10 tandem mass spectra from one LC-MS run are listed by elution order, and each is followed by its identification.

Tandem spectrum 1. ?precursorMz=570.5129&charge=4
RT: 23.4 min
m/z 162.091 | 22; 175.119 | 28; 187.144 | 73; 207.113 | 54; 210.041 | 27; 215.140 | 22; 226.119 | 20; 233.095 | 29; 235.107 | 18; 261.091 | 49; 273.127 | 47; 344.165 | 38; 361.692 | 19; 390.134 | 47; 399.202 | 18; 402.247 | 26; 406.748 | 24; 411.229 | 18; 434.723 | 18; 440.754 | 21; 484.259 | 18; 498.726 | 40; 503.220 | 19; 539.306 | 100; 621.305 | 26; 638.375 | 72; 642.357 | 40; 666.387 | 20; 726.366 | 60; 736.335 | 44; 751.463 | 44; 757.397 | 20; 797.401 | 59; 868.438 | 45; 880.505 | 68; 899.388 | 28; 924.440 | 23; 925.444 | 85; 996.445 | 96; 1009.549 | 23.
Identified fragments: [(621.305, "y5"), (736.335, "y6 +D"), (899.388, "y7 +Y"), (996.445, "y8 +P"), (498.726, "y8²⁺"), (235.107, "b2 +FS"), (207.113, "a2")]
Sequence: FSGSSSEKPQFTPYDC(+57.02)DKAK
Posterior probability: 90%
Precursor mass error: +0.6 ppm
Probable second peptide in the scan: MEELVHNIR/2 at m/z 570.80, with y1 175.119, b2 261.091, b3 390.134, y3 402.247, b4 503.220, y4 539.306, y5 638.375, y7 880.505

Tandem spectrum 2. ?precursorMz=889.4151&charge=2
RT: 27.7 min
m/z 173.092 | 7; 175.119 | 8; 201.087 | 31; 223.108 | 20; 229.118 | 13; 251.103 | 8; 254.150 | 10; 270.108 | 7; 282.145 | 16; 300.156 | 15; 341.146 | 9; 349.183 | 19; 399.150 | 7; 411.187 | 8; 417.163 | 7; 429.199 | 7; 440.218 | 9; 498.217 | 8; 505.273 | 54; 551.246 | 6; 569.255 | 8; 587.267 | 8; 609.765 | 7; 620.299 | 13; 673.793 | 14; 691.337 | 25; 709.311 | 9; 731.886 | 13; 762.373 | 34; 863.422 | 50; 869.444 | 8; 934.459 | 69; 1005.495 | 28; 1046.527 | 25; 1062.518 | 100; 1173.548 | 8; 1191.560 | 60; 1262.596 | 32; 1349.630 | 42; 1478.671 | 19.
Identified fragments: [(175.119, "y1 +R"), (349.183, "y3 +SS"), (505.273, "y5 +GV"), (620.299, "y6 +D"), (691.337, "y7 +A"), (762.373, "y8 +A"), (863.422, "y9 +T"), (934.459, "y10 +A"), (1005.495, "y11 +A"), (1062.518, "y12 +G"), (1191.560, "y13 +E"), (1262.596, "y14 +A"), (1349.630, "y15 +S"), (1478.671, "y16 +E"), (201.087, "b2 +EA"), (300.156, "b3 +V"), (429.199, "b4 +E"), (587.267, "b6 +SA"), (1173.548, "y13-H2O"), (282.145, "b3-H2O"), (411.187, "b4-H2O"), (498.217, "b5-H2O"), (569.255, "b6-H2O"), (173.092, "a2"), (229.118, "VE internal"), (417.163, "ESAE internal")]
Sequence: EAVESAEGAATAADGVSSR
Posterior probability: 99%
Precursor mass error: +1.7 ppm

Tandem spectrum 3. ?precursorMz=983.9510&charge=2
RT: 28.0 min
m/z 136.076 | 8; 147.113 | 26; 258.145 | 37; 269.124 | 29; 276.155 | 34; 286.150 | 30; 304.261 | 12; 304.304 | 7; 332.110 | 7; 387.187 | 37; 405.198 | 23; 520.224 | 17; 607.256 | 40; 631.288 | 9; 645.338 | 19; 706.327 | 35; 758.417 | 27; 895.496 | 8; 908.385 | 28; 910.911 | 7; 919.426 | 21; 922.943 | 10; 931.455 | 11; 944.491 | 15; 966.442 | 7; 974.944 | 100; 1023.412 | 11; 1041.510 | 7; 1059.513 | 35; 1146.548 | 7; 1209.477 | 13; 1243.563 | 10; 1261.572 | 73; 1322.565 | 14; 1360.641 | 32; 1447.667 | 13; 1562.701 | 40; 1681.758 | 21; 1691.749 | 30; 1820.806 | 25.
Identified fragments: [(147.113, "y1 +K"), (276.155, "y2 +E"), (405.198, "y3 +E"), (520.224, "y4 +D"), (607.256, "y5 +S"), (706.327, "y6 +V"), (908.385, "y8 +SD"), (1023.412, "y9 +D"), (1209.477, "y11 +GE"), (1322.565, "y12 +L"), (1681.758, "y15 +PYV"), (919.426, "y16²⁺ +R"), (286.150, "b2 +ER"), (645.338, "b5 +PYV"), (758.417, "b6 +L"), (944.491, "b8 +GE"), (1059.513, "b9 +D"), (1146.548, "b10 +S"), (1261.572, "b11 +D"), (631.288, "b11²⁺"), (1360.641, "b12 +V"), (1447.667, "b13 +S"), (1562.701, "b14 +D"), (1691.749, "b15 +E"), (1820.806, "b16 +E"), (910.911, "b16²⁺"), (258.145, "y2-H2O"), (387.187, "y3-H2O"), (269.124, "b2-NH3"), (1041.510, "b9-H2O"), (1243.563, "b11-H2O"), (974.944, "prec-H2O²⁺"), (332.110, "EDS internal"), (136.076, "immonium Y")]
Sequence: ERPYVLGEDSDVSDEEK
Posterior probability: 99%
Precursor mass error: +3.6 ppm

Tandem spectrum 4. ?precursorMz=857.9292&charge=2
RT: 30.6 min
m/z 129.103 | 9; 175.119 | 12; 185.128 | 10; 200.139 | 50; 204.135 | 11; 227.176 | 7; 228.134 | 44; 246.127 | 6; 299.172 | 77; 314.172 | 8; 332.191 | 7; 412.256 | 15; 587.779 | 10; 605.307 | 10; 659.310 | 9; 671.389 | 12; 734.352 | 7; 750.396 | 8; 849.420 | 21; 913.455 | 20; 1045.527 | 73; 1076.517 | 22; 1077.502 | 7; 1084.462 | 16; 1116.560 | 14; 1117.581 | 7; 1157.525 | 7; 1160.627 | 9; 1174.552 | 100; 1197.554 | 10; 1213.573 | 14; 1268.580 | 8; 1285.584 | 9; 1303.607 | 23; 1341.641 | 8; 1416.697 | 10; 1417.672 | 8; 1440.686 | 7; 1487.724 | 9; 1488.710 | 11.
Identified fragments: [(175.119, "y1 +R"), (1045.527, "y10"), (1116.560, "y11 +A"), (1417.672, "y14 +DDA"), (1488.710, "y15 +A"), (227.176, "b2 +LL"), (1285.584, "y13-NH3"), (849.420, "prec-NH3²⁺")]
Sequence: LLADDAAPSASGEQTLR
Posterior probability: 90%
Precursor mass error: -5.5 ppm

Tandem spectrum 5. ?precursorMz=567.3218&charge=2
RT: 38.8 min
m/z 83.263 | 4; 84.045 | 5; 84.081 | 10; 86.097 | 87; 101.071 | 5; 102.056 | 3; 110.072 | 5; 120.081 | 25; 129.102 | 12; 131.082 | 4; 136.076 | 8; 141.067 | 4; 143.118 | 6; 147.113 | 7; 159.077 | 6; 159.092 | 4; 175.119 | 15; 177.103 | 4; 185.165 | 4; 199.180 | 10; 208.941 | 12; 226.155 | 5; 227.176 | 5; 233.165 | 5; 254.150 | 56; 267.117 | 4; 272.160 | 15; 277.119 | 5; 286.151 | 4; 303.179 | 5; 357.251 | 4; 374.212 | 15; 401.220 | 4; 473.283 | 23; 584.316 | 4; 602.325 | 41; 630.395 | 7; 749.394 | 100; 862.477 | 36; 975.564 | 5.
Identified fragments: [(175.119, "y1 +R"), (303.179, "y2 +Q"), (374.212, "y3 +A"), (473.283, "y4 +V"), (602.325, "y5 +E"), (749.394, "y6 +F"), (862.477, "y7 +L"), (975.564, "y8 +L"), (159.077, "b2 +GT"), (272.160, "b3 +L"), (286.151, "y2-NH3"), (584.316, "y5-H2O"), (141.067, "b2-H2O"), (254.150, "b3-H2O"), (131.082, "a2"), (199.180, "LL-CO internal"), (227.176, "LL internal"), (277.119, "FE internal"), (84.045, "immonium E-H2O"), (86.097, "immonium L/I"), (101.071, "immonium Q"), (102.056, "immonium E"), (120.081, "immonium F")]
Sequence: GTLLFEVAQR
Posterior probability: 99%
Precursor mass error: +4.4 ppm

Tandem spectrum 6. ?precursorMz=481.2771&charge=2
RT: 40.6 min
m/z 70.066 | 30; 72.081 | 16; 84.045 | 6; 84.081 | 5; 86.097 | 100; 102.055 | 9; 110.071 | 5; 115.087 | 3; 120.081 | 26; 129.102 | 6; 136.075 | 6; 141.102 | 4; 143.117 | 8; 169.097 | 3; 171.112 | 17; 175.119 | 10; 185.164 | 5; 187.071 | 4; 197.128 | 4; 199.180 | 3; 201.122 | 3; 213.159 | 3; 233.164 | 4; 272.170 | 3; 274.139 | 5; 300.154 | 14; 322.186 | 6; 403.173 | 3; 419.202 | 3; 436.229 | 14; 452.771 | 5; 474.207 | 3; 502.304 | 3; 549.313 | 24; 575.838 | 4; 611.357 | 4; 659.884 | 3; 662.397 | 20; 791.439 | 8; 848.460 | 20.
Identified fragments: [(175.119, "y1 +R"), (322.186, "y2 +F"), (436.229, "y3 +N"), (549.313, "y4 +L"), (662.397, "y5 +L"), (791.439, "y6 +E"), (848.460, "y7 +G"), (171.112, "b2 +LG"), (300.154, "b3 +E"), (419.202, "y3-NH3"), (143.117, "a2"), (187.071, "GE internal"), (84.045, "immonium E-H2O"), (86.097, "immonium L/I"), (102.055, "immonium E"), (120.081, "immonium F")]
Sequence: LGELLNFR
Posterior probability: 99%
Precursor mass error: +0.4 ppm

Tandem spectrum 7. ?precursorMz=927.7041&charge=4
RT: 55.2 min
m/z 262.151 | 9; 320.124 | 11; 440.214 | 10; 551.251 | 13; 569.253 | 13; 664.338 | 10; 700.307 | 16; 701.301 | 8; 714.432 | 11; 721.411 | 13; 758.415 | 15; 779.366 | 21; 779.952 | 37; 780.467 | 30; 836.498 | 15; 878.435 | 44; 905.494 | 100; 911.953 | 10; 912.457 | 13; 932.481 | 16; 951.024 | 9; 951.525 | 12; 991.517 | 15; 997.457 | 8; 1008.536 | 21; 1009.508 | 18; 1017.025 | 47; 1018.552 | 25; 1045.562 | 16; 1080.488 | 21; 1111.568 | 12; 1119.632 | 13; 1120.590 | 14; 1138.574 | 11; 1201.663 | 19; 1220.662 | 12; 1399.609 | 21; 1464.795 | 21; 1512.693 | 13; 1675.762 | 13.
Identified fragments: [(721.411, "y6"), (905.494, "y8 +PS"), (1119.632, "y10 +TL"), (1220.662, "y11 +T"), (1464.795, "y13 +PF"), (911.953, "y17²⁺"), (1017.025, "y19²⁺ +PL"), (1080.488, "b9"), (1399.609, "b12 +FGD"), (700.307, "b12²⁺"), (1512.693, "b13 +L"), (1675.762, "b14 +Y"), (320.124, "FGD internal"), (440.214, "PLGGD internal"), (569.253, "PLGGDE internal"), (912.457, "y17²⁺ iso1")]
Sequence: C(+57.02)DLSHPWLAFGDLYPLGGDEPFTTLPSPQHLAR
Posterior probability: 90%
Precursor mass error: -0.2 ppm

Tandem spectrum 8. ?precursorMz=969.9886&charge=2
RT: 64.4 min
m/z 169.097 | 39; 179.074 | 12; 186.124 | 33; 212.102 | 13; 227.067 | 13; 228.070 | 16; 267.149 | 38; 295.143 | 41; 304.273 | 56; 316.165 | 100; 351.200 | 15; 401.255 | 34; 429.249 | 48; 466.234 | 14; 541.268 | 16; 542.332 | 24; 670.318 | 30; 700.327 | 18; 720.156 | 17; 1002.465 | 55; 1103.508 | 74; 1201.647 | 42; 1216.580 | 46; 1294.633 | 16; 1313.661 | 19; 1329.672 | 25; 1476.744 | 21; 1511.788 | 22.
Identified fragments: [(351.200, "y3 +GKF"), (466.234, "y4 +D"), (670.318, "y6 +GF"), (1002.465, "y9 +GFQ"), (1103.508, "y10 +T"), (1216.580, "y11 +L"), (1329.672, "y12 +L"), (1476.744, "y13 +F"), (295.143, "b2 +FF"), (267.149, "a2"), (316.165, "FPA internal"), (429.249, "PAFL internal"), (542.332, "PAFLL internal")]
Sequence: FFPAFLLTGFQGFDGKF
Posterior probability: 99%
Precursor mass error: -4.6 ppm

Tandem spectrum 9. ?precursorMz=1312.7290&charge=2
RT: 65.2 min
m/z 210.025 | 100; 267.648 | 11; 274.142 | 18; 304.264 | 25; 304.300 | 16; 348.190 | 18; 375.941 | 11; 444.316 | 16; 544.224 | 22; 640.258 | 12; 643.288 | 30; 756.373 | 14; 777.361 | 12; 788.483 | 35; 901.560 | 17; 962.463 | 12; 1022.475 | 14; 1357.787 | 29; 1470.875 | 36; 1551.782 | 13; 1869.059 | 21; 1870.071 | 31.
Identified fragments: [(444.316, "y4"), (788.483, "y8"), (901.560, "y9 +I"), (1357.787, "y13"), (1470.875, "y14 +L"), (1869.059, "y18"), (544.224, "b5"), (643.288, "b6 +V"), (756.373, "b7 +L"), (1870.071, "y18 iso1")]
Sequence: DLAEDVLGNQVLTNQIIGSTVLALK
Posterior probability: 90%
Precursor mass error: +0.1 ppm

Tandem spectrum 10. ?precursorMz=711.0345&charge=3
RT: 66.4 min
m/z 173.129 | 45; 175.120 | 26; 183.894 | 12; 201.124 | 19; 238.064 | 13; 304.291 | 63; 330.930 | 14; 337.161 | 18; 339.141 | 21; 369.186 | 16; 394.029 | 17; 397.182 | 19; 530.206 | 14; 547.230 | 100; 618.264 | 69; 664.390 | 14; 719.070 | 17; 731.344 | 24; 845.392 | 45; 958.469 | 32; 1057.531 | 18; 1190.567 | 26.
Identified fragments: [(175.120, "y1 +R"), (547.230, "y4 +PC(+57.02)D"), (618.264, "y5 +A"), (731.344, "y6 +L"), (845.392, "y7 +N"), (958.469, "y8 +L"), (1190.567, "y10 +TM"), (201.124, "b2 +SL"), (530.206, "y4-NH3"), (173.129, "a2")]
Sequence: SLEAAVSGLLTMLNLAPC(+57.02)DR
Posterior probability: 90%
Precursor mass error: +0.2 ppm

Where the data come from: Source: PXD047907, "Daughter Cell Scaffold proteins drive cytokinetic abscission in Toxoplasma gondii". Source organism: Toxoplasma gondii GT1. The study characterises Daughter Cell Scaffold proteins (DCS1, DCS2, PP2A-B2/DCS3) needed for cytokinetic abscission in Toxoplasma gondii tachyzoites. HA-tagged auxin-degradable strains and the parental Tir1 strain were used in anti-HA co-immunoprecipitations, with input and bound fractions analysed by mass spectrometry to find interacting partners. Experimental condition: material: tachyzoites. Digestion protease: trypsin. Instrument for these spectra: Q Exactive.